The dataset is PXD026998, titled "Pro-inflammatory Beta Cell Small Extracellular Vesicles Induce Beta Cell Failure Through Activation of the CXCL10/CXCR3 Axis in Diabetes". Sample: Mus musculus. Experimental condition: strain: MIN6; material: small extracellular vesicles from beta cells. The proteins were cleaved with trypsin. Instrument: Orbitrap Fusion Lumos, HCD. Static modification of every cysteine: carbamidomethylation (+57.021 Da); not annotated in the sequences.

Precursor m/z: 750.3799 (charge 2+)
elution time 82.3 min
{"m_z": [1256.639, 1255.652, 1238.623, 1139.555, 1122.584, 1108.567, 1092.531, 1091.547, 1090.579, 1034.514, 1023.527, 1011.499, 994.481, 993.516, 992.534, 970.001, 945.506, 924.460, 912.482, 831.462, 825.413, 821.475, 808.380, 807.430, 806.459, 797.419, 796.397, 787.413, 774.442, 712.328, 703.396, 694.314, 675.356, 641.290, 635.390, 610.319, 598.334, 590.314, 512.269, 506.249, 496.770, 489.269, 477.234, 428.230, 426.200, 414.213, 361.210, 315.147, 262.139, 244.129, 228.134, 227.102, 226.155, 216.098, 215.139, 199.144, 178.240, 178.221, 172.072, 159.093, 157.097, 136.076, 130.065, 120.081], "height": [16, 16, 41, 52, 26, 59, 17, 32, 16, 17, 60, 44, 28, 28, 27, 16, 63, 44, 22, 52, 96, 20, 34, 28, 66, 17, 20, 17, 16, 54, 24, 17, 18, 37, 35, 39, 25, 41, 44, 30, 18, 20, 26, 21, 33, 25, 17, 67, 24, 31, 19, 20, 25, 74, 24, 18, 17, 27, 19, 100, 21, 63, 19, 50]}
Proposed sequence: TNPEAQALWQVVGS
Match confidence: secure, 99%
Mods: none | Molecular formula: C66H102N18O22 | Intensity explained: 37% | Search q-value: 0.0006 | From protein: Galectin-3-binding protein (Lgals3bp, Q07797) | Location: 178-191 | Precursor neutral mass: 1498.745 Da | Specificity: one end was not made by the enzyme | Order taken from the database: T1-N2, P3-Q6, V12-S14
Peak assignments:
y3: 262.139
y4: 361.210
y5: 489.269
y6: 675.356
b2: 216.098
b6: 641.290
b7: 712.328
b8: 825.413
b9: 1011.499
b10: 1139.555
b11: 1238.623
y3-H2O: 244.129
b7-H2O: 694.314
b8-NH3: 808.380
a8: 797.419
WQV internal: 414.213
PEAQ internal: 426.200
LWQ internal: 428.230
PEAQAL internal: 610.319
immonium W: 159.093